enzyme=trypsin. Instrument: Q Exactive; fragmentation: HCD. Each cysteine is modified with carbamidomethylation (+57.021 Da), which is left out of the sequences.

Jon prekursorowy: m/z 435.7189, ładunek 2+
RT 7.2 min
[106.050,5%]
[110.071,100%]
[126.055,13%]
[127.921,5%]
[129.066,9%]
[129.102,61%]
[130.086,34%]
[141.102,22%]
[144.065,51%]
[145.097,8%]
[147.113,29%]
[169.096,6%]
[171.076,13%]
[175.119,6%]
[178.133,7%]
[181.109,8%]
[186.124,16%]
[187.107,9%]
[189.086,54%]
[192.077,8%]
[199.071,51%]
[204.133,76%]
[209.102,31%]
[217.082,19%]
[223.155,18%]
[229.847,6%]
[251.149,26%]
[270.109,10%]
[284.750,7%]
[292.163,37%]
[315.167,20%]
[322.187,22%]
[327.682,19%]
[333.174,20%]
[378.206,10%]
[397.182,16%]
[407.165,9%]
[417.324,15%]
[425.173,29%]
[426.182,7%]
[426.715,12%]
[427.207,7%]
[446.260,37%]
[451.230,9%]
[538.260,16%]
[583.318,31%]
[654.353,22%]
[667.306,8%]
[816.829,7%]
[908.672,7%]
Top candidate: DTAHLEGK
Assignment confidence: confident, 99%
Monoisotopic mass: 869.4243 Da
Intensity explained: 81%
Backbone bonds with an ion: 7 of 7
Precursor neutral mass: 869.423 Da
Stretches of unproven order: none
Identified fragments: 147.113 (y1), 204.133 (y2), 333.174 (y3), 446.260 (y4), 583.318 (y5), 292.163 (y5²⁺), 654.353 (y6), 327.682 (y6²⁺), 378.206 (y7²⁺), 217.082 (b2), 425.173 (b4), 538.260 (b5), 667.306 (b6), 129.102 (y1-H2O), 130.086 (y1-NH3), 186.124 (y2-H2O), 187.107 (y2-NH3), 315.167 (y3-H2O), 199.071 (b2-H2O), 270.109 (b3-H2O), 407.165 (b4-H2O), 189.086 (a2), 397.182 (a4), 426.715 (precursor-H2O²⁺), 427.207 (precursor-NH3²⁺), 181.109 (int AH-CO), 209.102 (int AH), 223.155 (int HL-CO), 251.149 (int HL), 322.187 (int AHL), 451.230 (int AHLE), 110.071 (Imm-H)